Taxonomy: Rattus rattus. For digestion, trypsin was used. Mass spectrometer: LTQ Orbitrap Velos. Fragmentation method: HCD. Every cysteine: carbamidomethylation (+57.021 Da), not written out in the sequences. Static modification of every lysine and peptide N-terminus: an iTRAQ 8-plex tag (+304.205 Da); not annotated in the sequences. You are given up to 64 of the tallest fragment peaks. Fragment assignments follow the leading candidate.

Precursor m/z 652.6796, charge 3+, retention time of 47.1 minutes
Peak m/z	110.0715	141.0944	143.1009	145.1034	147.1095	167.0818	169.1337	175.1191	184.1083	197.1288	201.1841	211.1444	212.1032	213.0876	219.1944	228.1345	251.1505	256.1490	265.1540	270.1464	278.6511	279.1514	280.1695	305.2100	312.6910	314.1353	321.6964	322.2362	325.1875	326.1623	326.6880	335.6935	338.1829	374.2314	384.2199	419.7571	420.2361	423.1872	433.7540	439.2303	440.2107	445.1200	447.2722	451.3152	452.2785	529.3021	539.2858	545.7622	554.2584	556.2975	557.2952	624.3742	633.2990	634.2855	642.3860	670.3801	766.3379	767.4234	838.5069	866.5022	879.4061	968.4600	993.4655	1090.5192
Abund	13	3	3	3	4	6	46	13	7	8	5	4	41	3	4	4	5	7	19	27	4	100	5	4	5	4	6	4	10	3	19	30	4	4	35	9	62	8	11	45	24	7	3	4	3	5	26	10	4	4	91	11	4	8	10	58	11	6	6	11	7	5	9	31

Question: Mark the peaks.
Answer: b2^2+ (279.1514); b2 (557.2952); b1 (420.2361); b3 (670.3801); int. PV-28 (169.1337); y3 (439.2303); int. PN (212.1032); b4^2+ (384.2199); y9 (1090.5192); b3^2+ (335.6935); b2-18^2+ (270.1464); b7^2+ (539.2858); y7^2+ (440.2107); b3-18^2+ (326.6880); y1 (175.1191); imm(H) (110.0715); b5 (866.5022); b5^2+ (433.7540); y6 (766.3379); int. PNL (325.1875); y9^2+ (545.7622); a3 (642.3860); y8 (993.4655); y5-17 (634.2855); int. PV (197.1288); y7 (879.4061); int. PN-28 (184.1083); a5 (838.5069); b4 (767.4234); a2 (529.3021); int. HL (251.1505); int. LP (211.1444); y2 (338.1829); whole tag (305.2100); int. NL (228.1345); int. PDT (314.1353); y5-18 (633.2990); y4 (554.2584); int. DP (213.0876); y5^2+ (326.1623); int. HLPV (447.2722)

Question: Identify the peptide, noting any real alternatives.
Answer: N[Deamidated]HLPVPNLDPDTYR
Certainty: high

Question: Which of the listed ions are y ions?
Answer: y1, y2, y3, y4, y5, y6, y7, y8 and y9.